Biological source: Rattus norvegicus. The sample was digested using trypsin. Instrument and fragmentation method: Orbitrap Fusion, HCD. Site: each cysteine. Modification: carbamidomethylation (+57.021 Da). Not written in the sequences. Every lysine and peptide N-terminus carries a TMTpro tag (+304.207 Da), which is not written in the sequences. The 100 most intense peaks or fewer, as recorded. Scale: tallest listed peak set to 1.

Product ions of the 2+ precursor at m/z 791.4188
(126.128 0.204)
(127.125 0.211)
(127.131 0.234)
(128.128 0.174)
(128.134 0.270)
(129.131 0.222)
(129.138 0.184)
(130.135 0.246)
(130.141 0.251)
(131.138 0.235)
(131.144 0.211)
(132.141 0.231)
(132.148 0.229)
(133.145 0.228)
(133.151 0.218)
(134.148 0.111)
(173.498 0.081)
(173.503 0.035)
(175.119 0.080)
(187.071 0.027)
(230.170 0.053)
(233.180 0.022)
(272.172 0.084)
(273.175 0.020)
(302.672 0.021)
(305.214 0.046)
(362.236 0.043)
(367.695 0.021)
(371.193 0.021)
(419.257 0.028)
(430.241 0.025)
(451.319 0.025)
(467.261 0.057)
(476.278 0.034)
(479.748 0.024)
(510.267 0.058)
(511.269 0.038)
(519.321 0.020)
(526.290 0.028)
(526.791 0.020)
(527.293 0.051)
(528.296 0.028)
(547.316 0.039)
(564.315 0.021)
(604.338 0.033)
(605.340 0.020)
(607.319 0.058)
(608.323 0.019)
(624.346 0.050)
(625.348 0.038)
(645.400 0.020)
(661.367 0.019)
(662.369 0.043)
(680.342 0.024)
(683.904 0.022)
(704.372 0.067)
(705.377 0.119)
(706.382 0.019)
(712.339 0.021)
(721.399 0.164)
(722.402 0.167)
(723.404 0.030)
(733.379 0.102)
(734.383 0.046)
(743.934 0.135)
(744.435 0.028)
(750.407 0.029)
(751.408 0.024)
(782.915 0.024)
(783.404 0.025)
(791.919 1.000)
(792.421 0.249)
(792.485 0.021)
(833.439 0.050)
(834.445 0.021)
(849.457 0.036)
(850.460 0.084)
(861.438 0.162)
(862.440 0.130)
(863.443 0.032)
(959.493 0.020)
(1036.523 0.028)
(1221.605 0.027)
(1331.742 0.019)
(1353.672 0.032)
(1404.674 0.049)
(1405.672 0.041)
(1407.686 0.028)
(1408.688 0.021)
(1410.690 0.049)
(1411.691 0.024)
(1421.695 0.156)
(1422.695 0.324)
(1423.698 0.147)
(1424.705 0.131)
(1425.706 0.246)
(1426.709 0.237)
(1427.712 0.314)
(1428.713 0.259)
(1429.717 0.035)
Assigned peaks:
m/z 175.119: y1 +R
m/z 430.241: y4 +PSA
m/z 527.293: y5 +P
m/z 624.346: y6 +P
m/z 721.399: y7 +P
m/z 849.457: y8 +Q
m/z 362.236: b1 +G
m/z 419.257: b2 +G
m/z 476.278: b3 +G
m/z 547.316: b4 +A
m/z 604.338: b5 +G
m/z 733.379: b6 +E
m/z 861.438: b7 +Q
m/z 510.267: y5-NH3
m/z 607.319: y6-NH3
m/z 704.372: y7-NH3
m/z 519.321: a4
m/z 833.439: a7
m/z 305.214: cleaved tag
m/z 126.128: reporter
m/z 127.125: reporter
m/z 127.131: reporter
m/z 128.128: reporter
m/z 128.134: reporter
m/z 129.131: reporter
m/z 129.138: reporter
m/z 130.135: reporter
m/z 130.141: reporter
m/z 131.138: reporter
m/z 131.144: reporter
m/z 132.141: reporter
m/z 132.148: reporter
m/z 133.145: reporter
m/z 133.151: reporter
m/z 134.148: reporter
m/z 511.269: y5-NH3 13C
m/z 528.296: y5 13C
m/z 605.340: b5 13C
m/z 608.323: y6-NH3 13C
m/z 625.348: y6 13C
m/z 734.383: b6 13C
m/z 834.445: a7 13C
m/z 862.440: b7 13C
m/z 863.443: b7 13C2
Best candidate: GGGAGEQPPPPSAR (prob. 99%)
Mods: only the fixed ones
Calculated monoisotopic mass: 1580.8232 Da
Backbone bonds with an ion: 11 of 13
Source protein: Serine/threonine-protein kinase BRSK1 (Brsk1, B2DD29)
Residues: 485-498
Observed mass: 1580.823 Da